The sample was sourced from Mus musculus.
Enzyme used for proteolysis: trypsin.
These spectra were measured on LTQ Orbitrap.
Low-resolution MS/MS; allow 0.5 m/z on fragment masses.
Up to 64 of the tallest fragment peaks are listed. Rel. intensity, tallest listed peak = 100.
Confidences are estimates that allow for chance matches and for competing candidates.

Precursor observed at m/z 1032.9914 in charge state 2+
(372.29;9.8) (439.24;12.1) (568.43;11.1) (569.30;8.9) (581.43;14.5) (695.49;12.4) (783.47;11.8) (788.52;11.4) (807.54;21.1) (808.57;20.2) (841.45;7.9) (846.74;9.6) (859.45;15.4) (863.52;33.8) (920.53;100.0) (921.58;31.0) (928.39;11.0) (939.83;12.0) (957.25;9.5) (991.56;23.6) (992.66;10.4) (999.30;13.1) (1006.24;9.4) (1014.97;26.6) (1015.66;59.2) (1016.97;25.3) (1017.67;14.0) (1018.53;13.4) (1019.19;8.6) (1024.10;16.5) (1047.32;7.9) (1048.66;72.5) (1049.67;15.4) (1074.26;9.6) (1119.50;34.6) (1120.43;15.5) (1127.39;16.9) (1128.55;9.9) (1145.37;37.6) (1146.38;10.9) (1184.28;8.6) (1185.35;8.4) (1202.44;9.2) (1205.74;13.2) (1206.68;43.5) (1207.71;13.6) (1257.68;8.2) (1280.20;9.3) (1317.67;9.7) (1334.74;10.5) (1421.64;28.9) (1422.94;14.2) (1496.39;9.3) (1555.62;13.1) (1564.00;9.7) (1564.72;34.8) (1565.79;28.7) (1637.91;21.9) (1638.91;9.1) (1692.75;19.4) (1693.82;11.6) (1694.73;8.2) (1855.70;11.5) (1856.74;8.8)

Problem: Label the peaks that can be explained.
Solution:
- 439.24: y4
- 581.43: y6 +AA
- 695.49: y7 +N
- 863.52: y9 +PA
- 920.53: y10 +G
- 991.56: y11 +A
- 1048.66: y12 +G
- 1119.50: y13 +A
- 1206.68: y14 +S
- 1334.74: y15 +Q
- 1421.64: y16 +S
- 1637.91: y18 +SE
- 859.45: b8
- 1017.67: b10 +SA
- 1145.37: b12 +GA
- 1202.44: b13 +G
- 1555.62: b17
- 1855.70: b20 +ATQ
- 1317.67: y15-17
- 841.45: b8-18
- 928.39: b9-18
- 999.30: b10-18
- 1127.39: b12-18
- 1024.10: parent-18^2
- 921.58: y10 isotope
- 992.66: y11 isotope
- 1049.67: y12 isotope
- 1120.43: y13 isotope
- 1146.38: b12 isotope
- 1207.71: y14 isotope
- 1638.91: y18 isotope
- 1856.74: b20 isotope

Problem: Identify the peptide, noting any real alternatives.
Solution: {"APC(+57.02)VSESQSAGAGPANAATQGK(+6.02)": "99%"}

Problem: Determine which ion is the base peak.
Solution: Identity of m/z 920.53: y10 - the last 10 residues (GPANAATQGK), charge 1+.

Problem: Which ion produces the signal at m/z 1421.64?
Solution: That peak, m/z 1421.64, is y16: the last 16 residues (SQSAGAGPANAATQGK), charge 1+.

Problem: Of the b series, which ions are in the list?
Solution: b8, b10, b12, b13, b17 and b20.

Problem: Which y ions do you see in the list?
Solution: y4, y6, y7, y9, y10, y11, y12, y13, y14, y15, y16 and y18.